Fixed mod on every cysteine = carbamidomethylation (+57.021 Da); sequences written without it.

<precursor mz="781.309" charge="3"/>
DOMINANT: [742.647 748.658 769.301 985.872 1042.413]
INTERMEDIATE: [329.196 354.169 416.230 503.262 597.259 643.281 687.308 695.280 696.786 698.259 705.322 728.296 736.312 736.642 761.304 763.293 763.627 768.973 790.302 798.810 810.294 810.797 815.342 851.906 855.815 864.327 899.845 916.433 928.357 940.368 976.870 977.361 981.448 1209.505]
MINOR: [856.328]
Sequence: EELN(+0.98)GAMEHT(+79.97)NSNESDSSPGR
Confidence: 90%
Alternative assignments: none in contention
Monoisotopic mass: 2340.8802 Da | Matched intensity: 54% | Source protein: Forkhead box protein P1 (FOXP1, Q9H334) | Position in protein: 604-624 | Organism: Homo sapiens
Peaks accounted for: 329.196: y3; 354.169: b3-H2O; 416.230: y4; 503.262: y5; 597.259: b6-H2O; 687.308: y7-H2O; 695.280: y19³⁺; 705.322: y7; 728.296: b7-H2O; 798.810: y14²⁺; 810.294: b14-H2O²⁺; 810.797: b14-H2O²⁺+i; 815.342: y15-H3PO4²⁺; 855.815: y15-NH3²⁺; 864.327: y15²⁺; 899.845: y16²⁺; 928.357: y17²⁺; 976.870: y18-H2O²⁺; 977.361: y18-NH3²⁺; 985.872: y18²⁺; 1042.413: y19²⁺; 1209.505: b11-H3PO4

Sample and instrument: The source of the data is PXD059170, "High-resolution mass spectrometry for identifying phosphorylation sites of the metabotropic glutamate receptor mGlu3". Sampled organism(s): Homo sapiens. Experimental condition: strain: HEK293F; material: purified mGlu3-beta-arrestin1-scFv30 protein complex; genotype: co-expression of FLAG-mGlu3, beta-arrestin1-scFv30 and GRK2; medium: SMM293-TII expression medium; time: 48 h post-transfection; extract: Fe-NTA phosphopeptide enrichment of tryptic digest. Enzyme used for proteolysis: trypsin. Instrument: Orbitrap Fusion; fragmentation: CID.